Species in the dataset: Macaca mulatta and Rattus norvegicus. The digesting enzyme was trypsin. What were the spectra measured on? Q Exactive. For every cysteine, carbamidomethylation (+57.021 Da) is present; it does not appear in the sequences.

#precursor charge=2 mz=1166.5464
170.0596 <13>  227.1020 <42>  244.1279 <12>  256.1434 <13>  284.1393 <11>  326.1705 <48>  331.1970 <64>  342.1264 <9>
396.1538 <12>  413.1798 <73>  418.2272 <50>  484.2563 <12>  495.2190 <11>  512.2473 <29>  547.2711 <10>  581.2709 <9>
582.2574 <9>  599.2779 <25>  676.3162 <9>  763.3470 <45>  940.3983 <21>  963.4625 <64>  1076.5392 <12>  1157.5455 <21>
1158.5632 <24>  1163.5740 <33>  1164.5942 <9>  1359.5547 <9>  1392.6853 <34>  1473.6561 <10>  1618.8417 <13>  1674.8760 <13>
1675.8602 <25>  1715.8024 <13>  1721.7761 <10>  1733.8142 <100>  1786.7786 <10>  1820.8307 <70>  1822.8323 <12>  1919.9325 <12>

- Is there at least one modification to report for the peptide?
  No.

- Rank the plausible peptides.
  WPEVSPEDTQSLSLSEESPSK
Confidence: firm, 99%

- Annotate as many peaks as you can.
  1733.8142 (y16), 413.1798 (b3), 1820.8307 (y17), 331.1970 (y3), 963.4625 (y9), 418.2272 (y4), 326.1705 (int. PEV), 763.3470 (y7), 227.1020 (int. PE), 1392.6853 (y13), 1163.5740 (y11), 512.2473 (b4), 599.2779 (b5), 1157.5455 (precursor-18(2+)), 940.3983 (b8), 256.1434 (a2), 1715.8024 (y16-18), 484.2563 (a4), 1919.9325 (y18), 1076.5392 (y10), 284.1393 (b2), 547.2711 (y5), 676.3162 (y6), 581.2709 (b5-18), 342.1264 (int. PED)